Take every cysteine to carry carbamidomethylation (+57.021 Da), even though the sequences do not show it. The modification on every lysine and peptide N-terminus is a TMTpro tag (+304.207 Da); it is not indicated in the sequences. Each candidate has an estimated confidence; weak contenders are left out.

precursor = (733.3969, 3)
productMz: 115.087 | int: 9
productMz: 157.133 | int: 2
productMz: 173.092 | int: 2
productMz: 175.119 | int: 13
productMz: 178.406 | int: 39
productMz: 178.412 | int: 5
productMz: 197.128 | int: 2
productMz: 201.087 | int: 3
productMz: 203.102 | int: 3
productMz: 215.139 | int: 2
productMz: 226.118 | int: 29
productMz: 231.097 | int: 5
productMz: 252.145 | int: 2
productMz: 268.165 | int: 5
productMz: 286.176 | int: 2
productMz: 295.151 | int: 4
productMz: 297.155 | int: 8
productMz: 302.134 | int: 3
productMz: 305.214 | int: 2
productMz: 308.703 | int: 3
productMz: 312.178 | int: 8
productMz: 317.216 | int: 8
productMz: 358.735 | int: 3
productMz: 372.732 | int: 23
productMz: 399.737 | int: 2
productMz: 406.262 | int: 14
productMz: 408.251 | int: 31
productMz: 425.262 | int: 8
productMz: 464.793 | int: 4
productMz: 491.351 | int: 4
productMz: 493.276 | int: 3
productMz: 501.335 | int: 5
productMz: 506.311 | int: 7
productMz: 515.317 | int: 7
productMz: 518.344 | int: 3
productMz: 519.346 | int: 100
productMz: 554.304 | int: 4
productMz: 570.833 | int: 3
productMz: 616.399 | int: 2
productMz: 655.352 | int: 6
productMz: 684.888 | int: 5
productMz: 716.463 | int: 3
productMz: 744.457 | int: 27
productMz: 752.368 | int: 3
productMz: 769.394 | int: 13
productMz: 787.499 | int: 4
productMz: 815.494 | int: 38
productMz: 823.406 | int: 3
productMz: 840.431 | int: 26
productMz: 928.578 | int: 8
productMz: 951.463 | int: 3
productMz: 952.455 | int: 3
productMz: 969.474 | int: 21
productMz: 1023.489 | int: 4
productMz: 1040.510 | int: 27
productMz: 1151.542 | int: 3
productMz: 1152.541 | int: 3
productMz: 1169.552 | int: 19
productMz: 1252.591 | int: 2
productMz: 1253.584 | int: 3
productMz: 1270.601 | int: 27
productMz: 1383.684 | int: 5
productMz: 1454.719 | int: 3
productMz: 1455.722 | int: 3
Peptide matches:
- TLPQALTEAEANTEIHR: 0.99
Molecular formula: C88[13C]7H157N25[15N]2O32
Share of listed intensity explained: 75%
Backbone bonds with an ion: 16 of 16
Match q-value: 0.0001
Taxon: Homo sapiens
Neutral mass: 2197.169 Da
Ions assigned: internal EA-CO = 173.092, y1 = 175.119, internal LT-H2O = 197.128, internal EA = 201.087, internal TE-CO = 203.102, internal LT = 215.139, internal PQ = 226.118, internal TE = 231.097, internal ALT-H2O = 268.165, internal ALT = 286.176, y2-NH3 = 295.151, internal PQA = 297.155, internal TEA = 302.134, cleaved tag = 305.214, y2 = 312.178, b1 = 406.262, y3 = 425.262, a2 = 491.351, b2-H2O = 501.335, b2 = 519.346, y4 = 554.304, b3 = 616.399, y5 = 655.352, a4 = 716.463, b4 = 744.457, y6-NH3 = 752.368, y6 = 769.394, a5 = 787.499, b5 = 815.494, y7-NH3 = 823.406, y7 = 840.431, b6 = 928.578, y8-H2O = 951.463, y8-NH3 = 952.455, y8 = 969.474, y9-NH3 = 1023.489, y9 = 1040.510, y10-H2O = 1151.542, y10-H2O isotope = 1152.541, y10 = 1169.552, y11-H2O = 1252.591, y11-NH3 = 1253.584, y11 = 1270.601, y12 = 1383.684, y13 = 1454.719, y13 isotope = 1455.722

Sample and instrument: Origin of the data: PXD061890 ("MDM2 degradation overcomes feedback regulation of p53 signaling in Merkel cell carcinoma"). Origin (species): Homo sapiens. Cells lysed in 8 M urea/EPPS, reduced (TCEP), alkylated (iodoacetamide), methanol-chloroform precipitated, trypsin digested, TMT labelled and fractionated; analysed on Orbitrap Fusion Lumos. For digestion, trypsin was used. Which instrument and fragmentation? Orbitrap Fusion Lumos and HCD.